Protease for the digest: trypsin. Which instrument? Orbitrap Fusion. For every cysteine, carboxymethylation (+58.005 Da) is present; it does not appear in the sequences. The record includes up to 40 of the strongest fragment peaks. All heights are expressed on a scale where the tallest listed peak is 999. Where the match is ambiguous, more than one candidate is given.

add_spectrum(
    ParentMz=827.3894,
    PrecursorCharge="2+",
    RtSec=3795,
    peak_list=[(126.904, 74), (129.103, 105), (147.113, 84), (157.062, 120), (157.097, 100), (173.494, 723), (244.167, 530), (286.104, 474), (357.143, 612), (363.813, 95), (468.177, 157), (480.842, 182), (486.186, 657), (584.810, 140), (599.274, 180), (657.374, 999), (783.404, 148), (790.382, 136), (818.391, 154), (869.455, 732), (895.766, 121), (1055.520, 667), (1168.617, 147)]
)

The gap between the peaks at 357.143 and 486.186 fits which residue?
A residue mass of 129.043, that of glutamate (E), matches the observed gap of 129.043.

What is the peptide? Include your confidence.
[Formyl]-QEAELGEPDPEQKR (90%)

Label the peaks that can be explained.
157.062: b1; 286.104: b2; 357.143: b3; 468.177: b4-H2O; 486.186: b4; 584.810: y10 2+; 599.274: b5; 657.374: y5; 818.391: prec-H2O 2+; 869.455: y7; 1055.520: y9; 1168.617: y10

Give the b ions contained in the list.
b1, b2, b3, b4 and b5.

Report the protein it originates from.
Myosin phosphatase Rho-interacting protein (MPRIP, Q6WCQ1), residues 515 to 528.

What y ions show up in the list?
y5, y7, y9 and y10.